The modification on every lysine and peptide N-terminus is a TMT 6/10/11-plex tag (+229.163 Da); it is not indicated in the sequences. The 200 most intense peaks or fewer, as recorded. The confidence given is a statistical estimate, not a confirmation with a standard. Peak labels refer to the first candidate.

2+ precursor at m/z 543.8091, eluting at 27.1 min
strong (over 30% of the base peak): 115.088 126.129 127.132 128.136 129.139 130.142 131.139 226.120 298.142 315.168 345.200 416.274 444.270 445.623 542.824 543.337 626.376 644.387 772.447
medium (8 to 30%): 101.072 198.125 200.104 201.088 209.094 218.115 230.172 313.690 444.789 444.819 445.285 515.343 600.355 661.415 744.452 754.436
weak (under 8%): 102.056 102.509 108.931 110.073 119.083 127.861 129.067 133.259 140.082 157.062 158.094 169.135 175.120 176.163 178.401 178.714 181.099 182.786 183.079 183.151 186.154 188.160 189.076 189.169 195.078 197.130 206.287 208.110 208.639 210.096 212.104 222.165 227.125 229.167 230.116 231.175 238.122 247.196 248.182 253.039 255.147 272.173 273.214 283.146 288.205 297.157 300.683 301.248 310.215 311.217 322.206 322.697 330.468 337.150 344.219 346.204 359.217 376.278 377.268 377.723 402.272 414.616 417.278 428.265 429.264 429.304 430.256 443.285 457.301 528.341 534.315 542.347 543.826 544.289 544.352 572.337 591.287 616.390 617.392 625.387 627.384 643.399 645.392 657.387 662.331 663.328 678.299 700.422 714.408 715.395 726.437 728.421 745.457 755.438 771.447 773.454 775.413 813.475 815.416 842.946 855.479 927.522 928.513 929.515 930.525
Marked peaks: 218.115 [y2 +QA] | 315.168 [y3 +P] | 345.200 [b1 +D] | 444.270 [b2 +V] | 644.387 [b4 +VT] | 772.447 [b5 +Q] | 200.104 [y2-H2O] | 201.088 [y2-NH3] | 297.157 [y3-H2O] | 298.142 [y3-NH3] | 626.376 [b4-H2O] | 754.436 [b5-H2O] | 416.274 [a2] | 515.343 [a3] | 616.390 [a4] | 744.452 [a5] | 198.125 [internal-QP-CO] | 212.104 [internal-TQ-H2O] | 226.120 [internal-QP] | 230.116 [internal-TQ] | 101.072 [immonium Q] | 230.172 [tag ion] | 126.129 [reporter] | 127.132 [reporter] | 128.136 [reporter] | 129.139 [reporter] | 130.142 [reporter] | 131.139 [reporter] | 227.125 [internal-QP isotope] | 231.175 [tag ion isotope] | 346.204 [b1 isotope] | 417.278 [a2 isotope] | 617.392 [a4 isotope] | 627.384 [b4-H2O isotope] | 645.392 [b4 isotope] | 745.457 [a5 isotope] | 755.438 [b5-H2O isotope] | 773.454 [b5 isotope]
Leading candidate: DVVTQPQA (strong)
Chemical formula: C44[13C]4H80N11[15N]O16
Calculated monoisotopic mass: 1085.5920 Da
Intensity explained: 62%
Cleavages seen: 5 of 7
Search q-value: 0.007
Observed mass: 1085.604 Da

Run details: Proteins were proteolysed with trypsin. The technique used to fragment the peptides was HCD.